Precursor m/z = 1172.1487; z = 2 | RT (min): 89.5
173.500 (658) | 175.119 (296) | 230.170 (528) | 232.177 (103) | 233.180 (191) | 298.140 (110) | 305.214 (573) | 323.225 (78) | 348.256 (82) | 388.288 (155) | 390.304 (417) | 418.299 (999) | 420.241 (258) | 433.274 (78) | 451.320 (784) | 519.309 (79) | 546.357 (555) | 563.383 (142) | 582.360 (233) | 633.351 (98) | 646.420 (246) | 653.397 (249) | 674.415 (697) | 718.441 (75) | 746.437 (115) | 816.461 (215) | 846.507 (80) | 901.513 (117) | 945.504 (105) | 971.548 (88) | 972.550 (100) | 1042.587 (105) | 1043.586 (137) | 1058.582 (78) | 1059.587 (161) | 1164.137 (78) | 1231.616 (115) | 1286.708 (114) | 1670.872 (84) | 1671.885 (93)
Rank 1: [+304.2071]-LQQPEAASGVLEYAMK[+304.2071]
Confidence in the match: near certain
PTMs: a TMTpro tag on the N-terminus and a TMTpro tag on K16; Molecular formula: C92[13C]14H173N21[15N]4O31S; Protein's organism: Rattus norvegicus
Peaks accounted for: 298.14: int PEA, 305.21: intact tag, 390.30: a1, 418.30: b1, 451.32: y1, 546.36: b2, 582.36: y2, 646.42: a3, 653.40: y3, 674.42: b3, 816.46: y4, 945.50: y5, 971.55: b6, 972.55: b6 isotope, 1042.59: b7, 1043.59: b7 isotope, 1058.58: y6

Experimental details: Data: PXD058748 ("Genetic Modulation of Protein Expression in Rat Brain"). Origin (species): Rattus norvegicus. Cleavage enzyme: trypsin. Instrument and fragmentation method: Orbitrap Fusion, HCD.